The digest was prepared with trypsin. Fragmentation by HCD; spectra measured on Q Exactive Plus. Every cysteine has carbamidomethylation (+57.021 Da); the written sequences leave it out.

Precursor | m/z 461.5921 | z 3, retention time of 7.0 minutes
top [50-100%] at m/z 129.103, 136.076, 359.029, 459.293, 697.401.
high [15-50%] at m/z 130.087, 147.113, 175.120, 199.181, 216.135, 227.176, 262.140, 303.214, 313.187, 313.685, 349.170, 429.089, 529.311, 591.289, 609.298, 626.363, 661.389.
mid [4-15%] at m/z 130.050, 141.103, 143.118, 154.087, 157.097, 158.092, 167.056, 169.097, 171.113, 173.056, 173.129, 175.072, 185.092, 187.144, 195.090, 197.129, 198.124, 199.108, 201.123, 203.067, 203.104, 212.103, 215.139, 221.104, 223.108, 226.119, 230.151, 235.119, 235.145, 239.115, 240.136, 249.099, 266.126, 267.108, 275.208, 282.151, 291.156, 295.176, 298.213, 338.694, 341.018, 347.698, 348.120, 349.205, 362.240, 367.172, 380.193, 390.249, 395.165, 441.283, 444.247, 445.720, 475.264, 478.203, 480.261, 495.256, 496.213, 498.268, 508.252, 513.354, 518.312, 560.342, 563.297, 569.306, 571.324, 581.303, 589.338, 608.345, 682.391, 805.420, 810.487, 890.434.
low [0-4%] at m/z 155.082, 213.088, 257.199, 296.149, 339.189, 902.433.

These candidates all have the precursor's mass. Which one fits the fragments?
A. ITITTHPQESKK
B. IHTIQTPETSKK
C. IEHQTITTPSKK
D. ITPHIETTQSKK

Answer: C
b and y ions with a match: 4 for A, 4 for B, 10 for C and 4 for D.

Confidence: confident
Annotated peaks: y1-H2O 129.10 | y1-NH3 130.09 | y1 147.11 | a2 215.14 | y4++ 230.15 | y2-H2O 257.20 | y2 275.21 | b5-H2O++ 296.15 | y3 362.24 | b3 380.19 | y4-H2O 441.28 | y4 459.29 | a4 480.26 | b4 508.25 | y5 560.34 | a5 581.30 | b5-H2O 591.29 | b5 609.30 | y6 661.39 | b7-H2O 805.42